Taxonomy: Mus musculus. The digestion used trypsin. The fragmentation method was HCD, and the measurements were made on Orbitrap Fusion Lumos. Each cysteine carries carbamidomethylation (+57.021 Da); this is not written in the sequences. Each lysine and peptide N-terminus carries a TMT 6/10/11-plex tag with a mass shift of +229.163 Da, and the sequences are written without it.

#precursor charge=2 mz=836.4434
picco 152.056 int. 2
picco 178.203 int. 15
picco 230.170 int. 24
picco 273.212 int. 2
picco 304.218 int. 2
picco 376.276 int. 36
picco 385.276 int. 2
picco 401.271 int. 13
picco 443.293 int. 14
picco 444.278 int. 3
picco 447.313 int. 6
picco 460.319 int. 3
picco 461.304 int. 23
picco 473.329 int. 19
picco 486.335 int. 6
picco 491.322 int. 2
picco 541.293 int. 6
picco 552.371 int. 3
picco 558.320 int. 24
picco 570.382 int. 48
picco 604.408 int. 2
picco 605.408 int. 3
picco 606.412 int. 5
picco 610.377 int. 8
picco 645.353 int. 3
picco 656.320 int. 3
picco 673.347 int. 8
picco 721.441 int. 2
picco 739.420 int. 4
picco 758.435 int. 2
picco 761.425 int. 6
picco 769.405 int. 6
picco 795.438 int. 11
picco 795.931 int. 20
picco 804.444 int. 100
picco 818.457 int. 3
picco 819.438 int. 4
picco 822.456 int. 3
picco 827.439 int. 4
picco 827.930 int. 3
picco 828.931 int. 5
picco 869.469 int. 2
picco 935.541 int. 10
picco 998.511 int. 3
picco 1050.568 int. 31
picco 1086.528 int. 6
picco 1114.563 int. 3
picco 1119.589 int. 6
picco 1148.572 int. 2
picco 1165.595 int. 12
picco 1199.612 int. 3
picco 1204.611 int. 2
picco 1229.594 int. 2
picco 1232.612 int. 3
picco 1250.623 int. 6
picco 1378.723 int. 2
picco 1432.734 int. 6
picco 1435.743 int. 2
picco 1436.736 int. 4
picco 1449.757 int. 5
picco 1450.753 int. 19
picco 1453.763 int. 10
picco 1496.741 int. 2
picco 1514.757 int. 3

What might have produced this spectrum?
GRN(deam)DLM(ox)EYAK
Estimated confidence: 99%
Competing matches: n/a

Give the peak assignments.
  376.276 y1
  447.313 y2
  610.377 y3
  739.420 y4
  1114.563 y7
  1229.594 y8
  443.293 b2
  558.320 b3
  673.347 b4
  822.456 y5-64
  935.541 y6-64
  1050.568 y7-64
  1165.595 y8-64
  541.293 b3-17
  656.320 b4-17
  769.405 b5-17
  869.469 b6-64
  998.511 b7-64
  1232.612 b9-64
  645.353 a4
  804.444 precursor-64^2
  827.439 precursor-18^2
  827.930 precursor-17^2
  230.170 intact tag

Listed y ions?
y1, y2, y3, y4, y7 and y8.

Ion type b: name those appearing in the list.
b2, b3 and b4.

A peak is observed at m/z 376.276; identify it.
Peak m/z 376.276 -> y1: the last residue (K), charge 1+.